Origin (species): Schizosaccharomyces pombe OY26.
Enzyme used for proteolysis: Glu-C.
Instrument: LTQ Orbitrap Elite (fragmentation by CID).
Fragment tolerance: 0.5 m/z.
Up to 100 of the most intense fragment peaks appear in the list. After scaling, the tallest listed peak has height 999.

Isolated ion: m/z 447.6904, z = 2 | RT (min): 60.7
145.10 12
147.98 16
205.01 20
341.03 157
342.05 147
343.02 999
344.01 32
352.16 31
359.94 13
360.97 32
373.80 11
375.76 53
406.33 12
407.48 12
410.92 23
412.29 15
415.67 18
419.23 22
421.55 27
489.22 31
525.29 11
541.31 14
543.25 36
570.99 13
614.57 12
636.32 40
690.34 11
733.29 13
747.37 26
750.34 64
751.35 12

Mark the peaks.
205.01	y2
352.16	y3
375.76	y6²⁺
419.23	y7²⁺
489.22	y4
543.25	b5
636.32	y5
690.34	b6
747.37	b7
750.34	y6
751.35	y6 13C

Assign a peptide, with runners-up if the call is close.
GSNFHFGE (0.99)

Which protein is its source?
Uncharacterized protein C3D6.13c (SPBC3D6.13c, P87178), residues 77 to 84.